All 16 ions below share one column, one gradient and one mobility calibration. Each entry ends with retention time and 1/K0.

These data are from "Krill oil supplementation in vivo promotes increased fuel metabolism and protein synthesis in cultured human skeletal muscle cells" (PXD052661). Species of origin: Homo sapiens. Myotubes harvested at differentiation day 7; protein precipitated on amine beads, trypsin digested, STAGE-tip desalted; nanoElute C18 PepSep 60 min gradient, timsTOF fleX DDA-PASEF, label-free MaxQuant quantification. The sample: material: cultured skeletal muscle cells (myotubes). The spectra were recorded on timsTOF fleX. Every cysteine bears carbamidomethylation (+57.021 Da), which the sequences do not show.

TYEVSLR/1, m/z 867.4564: 16.4 min, 1/K0 1.240
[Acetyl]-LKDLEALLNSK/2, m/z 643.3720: 43.3 min, 1/K0 0.887
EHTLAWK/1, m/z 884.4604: 10.8 min, 1/K0 1.236
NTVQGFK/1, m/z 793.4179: 8.7 min, 1/K0 1.178
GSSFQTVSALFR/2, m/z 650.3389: 36.0 min, 1/K0 0.881
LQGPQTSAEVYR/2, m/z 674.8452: 15.7 min, 1/K0 0.879
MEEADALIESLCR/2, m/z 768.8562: 38.3 min, 1/K0 0.928
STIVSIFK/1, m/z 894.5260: 29.6 min, 1/K0 1.261
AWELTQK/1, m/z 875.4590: 16.2 min, 1/K0 1.240
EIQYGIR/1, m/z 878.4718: 15.1 min, 1/K0 1.213
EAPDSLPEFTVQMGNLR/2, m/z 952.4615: 41.6 min, 1/K0 1.013
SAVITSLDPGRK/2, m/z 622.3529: 16.3 min, 1/K0 0.868
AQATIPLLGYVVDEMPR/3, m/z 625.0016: 56.5 min, 1/K0 0.857
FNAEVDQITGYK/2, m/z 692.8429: 25.5 min, 1/K0 0.875
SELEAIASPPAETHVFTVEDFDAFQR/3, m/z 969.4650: 46.2 min, 1/K0 0.950
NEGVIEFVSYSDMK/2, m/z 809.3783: 35.5 min, 1/K0 0.964